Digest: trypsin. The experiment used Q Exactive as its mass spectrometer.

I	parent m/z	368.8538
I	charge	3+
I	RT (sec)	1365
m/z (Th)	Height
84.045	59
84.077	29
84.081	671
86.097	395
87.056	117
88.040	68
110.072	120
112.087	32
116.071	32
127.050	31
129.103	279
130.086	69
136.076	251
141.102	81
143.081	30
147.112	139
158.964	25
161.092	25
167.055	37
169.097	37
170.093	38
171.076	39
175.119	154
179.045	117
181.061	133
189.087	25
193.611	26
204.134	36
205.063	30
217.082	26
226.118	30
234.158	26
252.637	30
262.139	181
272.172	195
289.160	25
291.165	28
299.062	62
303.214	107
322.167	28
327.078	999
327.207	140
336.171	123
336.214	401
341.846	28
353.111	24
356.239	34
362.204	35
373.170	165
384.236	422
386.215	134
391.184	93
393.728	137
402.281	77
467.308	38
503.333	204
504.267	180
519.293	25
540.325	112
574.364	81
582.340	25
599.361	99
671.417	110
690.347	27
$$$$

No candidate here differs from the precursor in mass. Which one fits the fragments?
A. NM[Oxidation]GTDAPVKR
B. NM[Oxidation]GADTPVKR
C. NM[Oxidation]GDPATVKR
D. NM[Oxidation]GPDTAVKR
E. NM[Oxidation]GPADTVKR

C, that is, NM[Oxidation]GDPATVKR.

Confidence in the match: 99%
Peak annotations:
ion	m/z
K-NH3 immonium	84.081
a_1+	87.056
D immonium	88.040
R-NH3 immonium	112.087
y_1+	175.119
y_2+	303.214
y_6-H2O++	327.207
y_6++	336.214
y_7++	393.728
y_3+	402.281
y_4+	503.333
y_5+	574.364
y_6+	671.417